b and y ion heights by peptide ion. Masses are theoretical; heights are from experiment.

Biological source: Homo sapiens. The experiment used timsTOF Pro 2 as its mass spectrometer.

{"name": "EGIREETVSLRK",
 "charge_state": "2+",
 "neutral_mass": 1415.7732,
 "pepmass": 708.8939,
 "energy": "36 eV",
 "m_z": [300.155,714.342,832.489,585.299,1001.490,703.446,961.531],
 "h": [1000,899,848,772,671,620,468],
 "ann": ["b3","b6","y7","b5","b9","y6","y8"]}

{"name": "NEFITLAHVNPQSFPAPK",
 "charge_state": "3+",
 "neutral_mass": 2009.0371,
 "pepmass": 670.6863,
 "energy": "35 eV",
 "m_z": [412.255,810.449,244.166,436.237,611.322,391.161,646.841,799.902,948.504,753.907,883.983,871.467,244.093,774.414,646.356,789.414,985.510,1221.637],
 "h": [1000,632,535,427,422,416,378,368,357,330,319,313,292,292,178,130,49,49],
 "ann": ["y4","y15^2","y2","y8^2","y11^2","b3","y12^2","b14^2","y17^2","y14^2","y16^2","y8","b2","y7","y6","b7","y9","y11"]}

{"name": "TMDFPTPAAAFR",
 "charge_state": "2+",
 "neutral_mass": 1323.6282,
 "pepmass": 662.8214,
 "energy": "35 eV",
 "m_z": [1092.547,592.244,830.452,495.191,393.224,632.352,535.299,977.520,348.122,693.291,733.399,932.418],
 "h": [1000,659,636,614,508,500,492,402,356,318,288,159],
 "ann": ["y10","b5","y8","b4","y3","y6","y5","y9","b3","b6","y7","b9"]}